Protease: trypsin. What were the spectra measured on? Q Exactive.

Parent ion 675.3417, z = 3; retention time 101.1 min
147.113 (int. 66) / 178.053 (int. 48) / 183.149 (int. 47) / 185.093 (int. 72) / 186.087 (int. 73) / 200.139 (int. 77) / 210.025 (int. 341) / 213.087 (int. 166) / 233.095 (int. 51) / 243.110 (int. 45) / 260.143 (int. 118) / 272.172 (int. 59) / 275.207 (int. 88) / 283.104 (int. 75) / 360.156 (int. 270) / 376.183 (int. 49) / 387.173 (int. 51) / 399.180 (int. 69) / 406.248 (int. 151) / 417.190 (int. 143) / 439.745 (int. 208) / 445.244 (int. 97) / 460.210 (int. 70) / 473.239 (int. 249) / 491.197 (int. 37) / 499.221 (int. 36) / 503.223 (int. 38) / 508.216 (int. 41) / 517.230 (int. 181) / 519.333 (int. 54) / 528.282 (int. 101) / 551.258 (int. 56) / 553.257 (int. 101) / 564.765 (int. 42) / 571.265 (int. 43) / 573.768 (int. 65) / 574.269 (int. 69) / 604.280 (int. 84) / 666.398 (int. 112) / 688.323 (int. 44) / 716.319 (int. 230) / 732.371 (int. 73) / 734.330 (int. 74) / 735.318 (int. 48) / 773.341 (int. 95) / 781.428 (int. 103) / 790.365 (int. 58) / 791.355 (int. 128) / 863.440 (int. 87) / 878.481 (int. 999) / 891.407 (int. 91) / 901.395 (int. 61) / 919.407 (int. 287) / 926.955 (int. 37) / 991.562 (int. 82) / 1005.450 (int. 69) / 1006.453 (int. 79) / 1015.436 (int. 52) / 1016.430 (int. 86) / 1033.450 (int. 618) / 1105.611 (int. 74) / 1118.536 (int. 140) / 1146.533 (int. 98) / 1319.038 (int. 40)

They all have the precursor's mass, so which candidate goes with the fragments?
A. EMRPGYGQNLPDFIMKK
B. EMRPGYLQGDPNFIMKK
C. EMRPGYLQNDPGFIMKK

A
In terms of matched b and y ions, the counts are 20 for A, 9 for B and 8 for C.

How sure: 0.99
Peaks accounted for:
147.113,y1+
185.093,internal PD-CO
186.087,internal GQ
213.087,internal PD
233.095,a2+
243.110,internal QN
260.143,internal MK
275.207,y2+
360.156,internal PDF
376.183,internal DFI
387.173,b7-H2O++
399.180,b3-H2O+
406.248,y3+
417.190,b3+
439.745,y7++
460.210,b8++
473.239,internal LPDF
503.223,internal PGYGQ
517.230,b9++
519.333,y4+
553.257,b5-H2O+
564.765,b10-H2O++
571.265,b5+
573.768,b10++
574.269,b10++ isotope
604.280,internal PDFIM
666.398,y5+
716.319,b6-H2O+
732.371,internal PDFIMK
734.330,b6+
773.341,b7-H2O+
781.428,y6+
791.355,b7+
878.481,y7+
891.407,a8+
901.395,b8-H2O+
919.407,b8+
991.562,y8+
1005.450,a9+
1006.453,a9+ isotope
1015.436,b9-H2O+
1016.430,b9-NH3+
1033.450,b9+
1105.611,y9+
1118.536,a10+
1146.533,b10+